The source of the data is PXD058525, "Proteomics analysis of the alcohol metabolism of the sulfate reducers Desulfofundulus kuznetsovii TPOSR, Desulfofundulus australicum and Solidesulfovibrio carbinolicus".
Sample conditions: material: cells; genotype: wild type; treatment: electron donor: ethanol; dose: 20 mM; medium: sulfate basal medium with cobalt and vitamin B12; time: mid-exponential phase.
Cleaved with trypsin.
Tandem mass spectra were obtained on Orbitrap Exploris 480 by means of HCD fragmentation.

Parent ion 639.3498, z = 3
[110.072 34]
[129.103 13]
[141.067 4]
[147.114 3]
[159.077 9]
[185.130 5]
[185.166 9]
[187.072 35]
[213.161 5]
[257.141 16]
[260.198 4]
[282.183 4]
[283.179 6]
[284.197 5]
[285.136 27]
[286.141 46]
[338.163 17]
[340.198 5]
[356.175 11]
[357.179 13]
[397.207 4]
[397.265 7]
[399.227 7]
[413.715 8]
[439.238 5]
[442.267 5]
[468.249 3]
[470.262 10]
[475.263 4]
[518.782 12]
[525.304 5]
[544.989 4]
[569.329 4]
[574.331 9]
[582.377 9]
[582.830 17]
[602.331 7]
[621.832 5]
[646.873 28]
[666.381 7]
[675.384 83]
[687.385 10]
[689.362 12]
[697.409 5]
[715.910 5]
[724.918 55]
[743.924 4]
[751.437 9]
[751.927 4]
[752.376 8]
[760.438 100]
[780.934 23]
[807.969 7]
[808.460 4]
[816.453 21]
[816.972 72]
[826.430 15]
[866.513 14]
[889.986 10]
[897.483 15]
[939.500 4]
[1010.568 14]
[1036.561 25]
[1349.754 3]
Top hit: HFAPLADKPLHDVATQR
Confidence: very strong, 99%
Modified residues: none
Formula: C86H134N26O24
Calculated mass: 1915.0064 Da
Bonds covered: 10 of 16
Residues whose order the peaks leave open: P4-D7, A14-R17
Interpreted peaks: y4 at 475.263; y5 +V at 574.331; y6 +D at 689.362; y7 +H at 826.430; y7^2+ at 413.715; y8 +L at 939.500; y8^2+ at 470.262; y9 +P at 1036.561; y9^2+ at 518.782; y10^2+ +K at 582.830; y14^2+ at 780.934; y15^2+ +A at 816.453; y16^2+ +F at 889.986; b2 +HF at 285.136; b3 +A at 356.175; b7 at 752.376; b3-H2O at 338.163; a2 at 257.141; int APL at 282.183; int PLAD at 397.207; int PLADK at 525.304; immonium H at 110.072
Another precursor seems to contribute: GEVIAVGPGKLAEDGKHLK/3 at m/z 640.03, with y1 at 147.114; b2 at 187.072; y2 at 260.198; b3 at 286.141; b4 at 399.227; b6 at 569.329; y5 at 582.377; y8 at 897.483; y9 at 1010.568; y13 at 1349.754